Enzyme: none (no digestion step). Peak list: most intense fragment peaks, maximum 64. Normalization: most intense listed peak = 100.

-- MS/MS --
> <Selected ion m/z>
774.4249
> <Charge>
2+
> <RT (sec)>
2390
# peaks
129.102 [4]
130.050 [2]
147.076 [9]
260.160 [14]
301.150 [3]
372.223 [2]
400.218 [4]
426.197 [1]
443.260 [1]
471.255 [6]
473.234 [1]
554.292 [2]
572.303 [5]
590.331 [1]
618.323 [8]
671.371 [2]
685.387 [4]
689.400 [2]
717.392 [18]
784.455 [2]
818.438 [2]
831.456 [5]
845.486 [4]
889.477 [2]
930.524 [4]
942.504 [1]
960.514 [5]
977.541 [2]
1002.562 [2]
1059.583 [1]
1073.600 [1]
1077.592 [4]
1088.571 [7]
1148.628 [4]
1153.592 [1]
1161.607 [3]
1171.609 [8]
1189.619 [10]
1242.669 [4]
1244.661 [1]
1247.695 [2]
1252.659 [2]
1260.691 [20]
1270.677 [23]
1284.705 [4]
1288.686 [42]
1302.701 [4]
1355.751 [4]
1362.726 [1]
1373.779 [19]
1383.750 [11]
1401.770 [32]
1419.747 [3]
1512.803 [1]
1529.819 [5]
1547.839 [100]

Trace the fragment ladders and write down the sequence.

The neutral mass of the precursor (m/z 774.4249, 2+) is 1546.835 Da.

The y ladder begins at 19.018 (water plus a proton) and is read from the C-terminus:
y1 147.076: +128.058 = Q
y2 260.160: +113.084 = L/I
y? 831.456: +571.296 = an unassigned stretch
y? 930.524: +99.068 = V
y? 1077.592: +147.068 = F
y? 1148.628: +71.036 = A
y? 1247.695: +99.067 = V
y? 1362.726: +115.031 = D
y? 1419.747: +57.021 = G
End of the y ladder to MH+: 128.10 = K

Take a proton (1.007) as the start and read the b series from the N-terminus:
b? 301.150: +300.143 = an unassigned stretch
b? 400.218: +99.068 = V
b? 471.255: +71.037 = A
b? 618.323: +147.068 = F
b? 717.392: +99.069 = V
b? 845.486: +128.094 = K
b? 960.514: +115.028 = D
b? 1088.571: +128.057 = Q
b? 1189.619: +101.048 = T
b? 1288.686: +99.067 = V
b? 1401.770: +113.084 = L/I
From the last b ion to the whole peptide (MH+, less water): 128.06 = Q

For the matched peptide, KGDVAFVKDQTVIQ, the calculated mass is 1546.836 Da. Caveat: nothing in these steps tells L from I.

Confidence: 99%
Labelled peaks:
mz,ion
147.076,y1
260.160,y2
831.456,y7
930.524,y8
1077.592,y9
1148.628,y10
1247.695,y11
1362.726,y12
1419.747,y13
301.150,b3
400.218,b4
471.255,b5
618.323,b6
717.392,b7
845.486,b8
960.514,b9
1088.571,b10
1189.619,b11
1288.686,b12
1401.770,b13
130.050,y1-NH3
1059.583,y9-H2O
942.504,b9-H2O
1171.609,b11-H2O
1270.677,b12-H2O
1383.750,b13-H2O
372.223,a4
443.260,a5
590.331,a6
689.400,a7
1260.691,a12
1373.779,a13
1547.839,parent
473.234,internal-KDQT